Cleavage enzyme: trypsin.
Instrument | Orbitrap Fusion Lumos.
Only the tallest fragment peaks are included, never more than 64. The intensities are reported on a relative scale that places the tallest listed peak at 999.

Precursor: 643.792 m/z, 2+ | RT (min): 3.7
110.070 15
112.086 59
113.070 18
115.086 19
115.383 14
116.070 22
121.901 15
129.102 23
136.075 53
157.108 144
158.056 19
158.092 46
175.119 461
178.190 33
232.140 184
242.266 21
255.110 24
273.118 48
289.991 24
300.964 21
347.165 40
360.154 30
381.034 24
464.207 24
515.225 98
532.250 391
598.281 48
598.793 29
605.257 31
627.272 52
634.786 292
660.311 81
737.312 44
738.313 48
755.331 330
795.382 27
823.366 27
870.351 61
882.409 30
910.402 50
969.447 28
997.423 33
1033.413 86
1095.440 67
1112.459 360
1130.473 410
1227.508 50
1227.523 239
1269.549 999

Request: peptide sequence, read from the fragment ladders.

Since the precursor at m/z 643.792 has charge 2+, its neutral mass is 1285.569 Da.

y series, reading in from the C-terminus, initial value water plus a proton (19.018):
y1 175.119: +156.101 = R
y 464.207: +289.088 = a gap that may be C(+57.02) + E (this step gives no order)
y 627.272: +163.065 = Y
y 755.331: +128.059 = Q
y 870.351: +115.020 = D
y 1033.413: +163.062 = Y
y 1130.473: +97.060 = P
From the final y ion to the full peptide (MH+): 156.10 = R

b series, reading in from the N-terminus, initial value a proton (1.007):
b 532.250: +531.243 = an open gap
b 660.311: +128.061 = Q
b 823.366: +163.055 = Y
b 910.402: +87.036 = S
b 997.423: +87.021 = S
b 1112.459: +115.036 = D
Gap between the last b ion and the whole peptide (MH+, less water): 156.11 = R

So the match is RPYDQYSSDR, and its mass works out to 1285.569 Da.

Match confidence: 99%
Fragment annotation: y1 175.119 | y4 464.207 | y5 627.272 | y6 755.331 | y7 870.351 | y8 1033.413 | y9 1130.473 | b4 532.250 | b5 660.311 | b6 823.366 | b7 910.402 | b8 997.423 | b9 1112.459 | y1-H2O 157.108 | y1-NH3 158.092 | y2-NH3 273.118 | y3-NH3 360.154 | y6-H2O 737.312 | b4-NH3 515.225 | b9-NH3 1095.440 | a7 882.409 | prec-H2O++ 634.786 | imm(R-NH3) 112.086 | imm(Y) 136.075